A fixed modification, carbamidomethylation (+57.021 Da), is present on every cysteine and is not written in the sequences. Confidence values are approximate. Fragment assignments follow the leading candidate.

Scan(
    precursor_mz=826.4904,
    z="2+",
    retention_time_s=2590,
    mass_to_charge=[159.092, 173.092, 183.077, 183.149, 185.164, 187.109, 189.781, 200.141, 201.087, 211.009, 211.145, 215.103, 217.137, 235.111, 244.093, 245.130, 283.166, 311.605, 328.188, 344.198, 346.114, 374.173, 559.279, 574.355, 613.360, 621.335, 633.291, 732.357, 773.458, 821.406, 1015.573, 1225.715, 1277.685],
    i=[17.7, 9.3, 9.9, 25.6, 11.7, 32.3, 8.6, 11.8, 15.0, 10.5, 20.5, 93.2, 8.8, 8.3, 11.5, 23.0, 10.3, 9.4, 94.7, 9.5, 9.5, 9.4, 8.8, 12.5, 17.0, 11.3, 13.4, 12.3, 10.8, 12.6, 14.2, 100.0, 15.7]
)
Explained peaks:
574.355	y5
773.458	y7
1015.573	y9
1225.715	y11
613.360	y11²⁺
215.103	b2
328.188	b3
187.109	a2
183.149	PL-CO internal
211.145	PL internal
Call: DVLVPLLEQASINIK
How sure: probable, 90%
Mods: none
Calculated monoisotopic mass: 1650.9556 Da
Mass error: +6.4 ppm
Intensity explained: 61%
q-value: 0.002
Neutral mass: 1650.966 Da
Stretches of unproven order: D1-V2, P5-L6, L7-E8, Q9-A10, S11-K15

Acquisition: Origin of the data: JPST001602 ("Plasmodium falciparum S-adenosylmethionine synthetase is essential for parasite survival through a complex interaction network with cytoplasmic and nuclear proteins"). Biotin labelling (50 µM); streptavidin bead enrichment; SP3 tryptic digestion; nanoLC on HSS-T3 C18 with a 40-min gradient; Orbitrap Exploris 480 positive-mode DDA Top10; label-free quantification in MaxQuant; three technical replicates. Experimental condition: organism: Plasmodium falciparum; strain: NF54; extract: streptavidin pull-down of biotinylated proteins; method: nanoLC-MS/MS Orbitrap Exploris 480 DDA positive mode. Cleavage enzyme: trypsin. Which fragmentation method? HCD.